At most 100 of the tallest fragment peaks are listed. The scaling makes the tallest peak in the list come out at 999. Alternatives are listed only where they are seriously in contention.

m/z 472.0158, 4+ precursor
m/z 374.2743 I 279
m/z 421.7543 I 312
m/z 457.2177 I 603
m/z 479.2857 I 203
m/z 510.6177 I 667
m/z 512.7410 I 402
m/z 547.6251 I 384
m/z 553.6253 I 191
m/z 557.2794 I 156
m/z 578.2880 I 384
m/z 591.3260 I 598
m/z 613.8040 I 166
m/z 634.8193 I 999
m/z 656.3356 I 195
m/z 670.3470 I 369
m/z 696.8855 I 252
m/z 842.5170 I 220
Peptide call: ILEHYRPPFDATAVKK
Assignment confidence: confident
Could also be: none close
Molecular formula: C88H137N23O23
Calculated monoisotopic mass: 1884.0258 Da
Mass error: +4.4 ppm
Intensity explained: 56%
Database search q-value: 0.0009
Protein: Glutamyl-tRNA(Gln) amidotransferase subunit A, chloroplastic/mitochondrial (GATA, Q9LI77)
Organism: Arabidopsis thaliana
Measured neutral mass: 1884.034 Da
Assignments:
- 374.2743: y3
- 510.6177: y13+++
- 553.6253: y14+++
- 591.3260: y15+++
- 634.8193: b10++
- 656.3356: b5
- 670.3470: b11++
- 696.8855: y12++

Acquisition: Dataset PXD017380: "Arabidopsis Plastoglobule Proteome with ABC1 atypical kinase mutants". This sample is of Arabidopsis thaliana origin. The sample: strain: Col-0; time: 2.5 weeks growth; medium: soil, 16 hour photoperiod. Enzymatic digestion was performed using trypsin. Tandem mass spectra were obtained on Q Exactive.